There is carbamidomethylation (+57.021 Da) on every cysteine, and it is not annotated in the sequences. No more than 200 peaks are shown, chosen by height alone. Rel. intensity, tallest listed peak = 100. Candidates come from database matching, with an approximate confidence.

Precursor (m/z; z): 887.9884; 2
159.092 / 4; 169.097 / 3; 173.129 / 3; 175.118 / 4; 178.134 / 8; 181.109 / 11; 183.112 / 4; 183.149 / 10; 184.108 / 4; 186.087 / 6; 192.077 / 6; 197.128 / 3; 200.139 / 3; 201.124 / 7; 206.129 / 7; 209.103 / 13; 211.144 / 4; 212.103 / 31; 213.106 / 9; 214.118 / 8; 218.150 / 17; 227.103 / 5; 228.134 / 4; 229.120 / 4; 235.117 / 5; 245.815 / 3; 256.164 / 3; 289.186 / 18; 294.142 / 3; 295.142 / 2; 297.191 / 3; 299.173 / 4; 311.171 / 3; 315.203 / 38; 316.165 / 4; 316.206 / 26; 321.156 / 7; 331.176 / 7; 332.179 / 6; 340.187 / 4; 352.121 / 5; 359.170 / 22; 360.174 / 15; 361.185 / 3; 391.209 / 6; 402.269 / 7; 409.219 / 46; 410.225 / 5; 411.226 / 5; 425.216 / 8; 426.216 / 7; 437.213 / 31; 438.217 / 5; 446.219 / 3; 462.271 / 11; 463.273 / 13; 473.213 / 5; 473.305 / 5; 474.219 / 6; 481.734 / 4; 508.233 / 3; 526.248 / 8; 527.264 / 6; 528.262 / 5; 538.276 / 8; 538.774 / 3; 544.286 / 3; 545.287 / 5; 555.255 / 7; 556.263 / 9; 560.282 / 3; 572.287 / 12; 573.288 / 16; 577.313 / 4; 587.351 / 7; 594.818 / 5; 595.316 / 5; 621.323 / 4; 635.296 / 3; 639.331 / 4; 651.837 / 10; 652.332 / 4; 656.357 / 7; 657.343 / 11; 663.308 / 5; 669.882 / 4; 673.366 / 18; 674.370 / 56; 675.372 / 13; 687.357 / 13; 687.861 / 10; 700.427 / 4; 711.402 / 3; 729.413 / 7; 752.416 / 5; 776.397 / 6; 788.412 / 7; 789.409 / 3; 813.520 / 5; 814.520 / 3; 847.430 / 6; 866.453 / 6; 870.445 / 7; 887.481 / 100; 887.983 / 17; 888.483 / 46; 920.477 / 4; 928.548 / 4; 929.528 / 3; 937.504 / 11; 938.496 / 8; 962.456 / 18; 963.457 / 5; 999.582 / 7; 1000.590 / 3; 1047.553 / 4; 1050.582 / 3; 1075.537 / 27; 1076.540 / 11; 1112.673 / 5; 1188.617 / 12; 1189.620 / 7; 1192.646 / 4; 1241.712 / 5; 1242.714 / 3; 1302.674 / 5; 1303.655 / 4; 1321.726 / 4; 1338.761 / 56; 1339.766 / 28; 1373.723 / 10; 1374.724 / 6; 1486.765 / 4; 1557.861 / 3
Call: LDAHPELADLLNALAAK [0.99]
PTMs: none; Calculated mass: 1773.9625 Da; Matched intensity: 41%; Bonds covered: 13 of 16; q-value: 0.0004; Precursor neutral mass: 1773.962 Da; Order taken from the database: L1-D2, A3-H4, A16-K17
Assigned peaks: 200.14 y2-18 | 201.12 a2 | 218.15 y2 | 229.12 b2 | 256.16 internal ALA | 289.19 y3 | 299.17 internal LNA | 340.19 internal PEL | 402.27 y4 | 409.22 a4 | 410.23 a4 iso1 | 411.23 internal PELA | 437.21 b4 | 438.22 b4 iso1 | 473.31 y5 | 481.73 b9^2+ | 526.25 internal PELAD | 538.28 b10^2+ | 538.77 b10^2+ iso1 | 587.35 y6 | 594.82 b11^2+ | 595.32 b11^2+ iso1 | 639.33 internal PELADL | 651.84 b12^2+ | 663.31 b6 | 669.88 y13^2+ | 687.36 b13^2+ | 687.86 b13^2+ iso1 | 700.43 y7 | 729.41 y14-18^2+ | 776.40 b7 | 813.52 y8 | 814.52 y8 iso1 | 847.43 b8 | 887.98 p^2+ | 928.55 y9 | 962.46 b9 | 963.46 b9 iso1 | 999.58 y10 | 1000.59 y10 iso1 | 1047.55 a10 | 1075.54 b10 | 1076.54 b10 iso1 | 1112.67 y11 | 1188.62 b11 | 1189.62 b11 iso1 | 1241.71 y12 | 1242.71 y12 iso1 | 1302.67 b12 | 1321.73 y13-17 | 1338.76 y13 | 1339.77 y13 iso1 | 1373.72 b13 | 1374.72 b13 iso1 | 1486.77 b14

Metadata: The biological source of the sample is Cupriavidus metallidurans CH34. Sample details: medium: Tris-buffered mineral salt medium with sodium gluconate. Proteins were digested with trypsin. Precursors were fragmented using HCD; instrument: Orbitrap Exploris 480.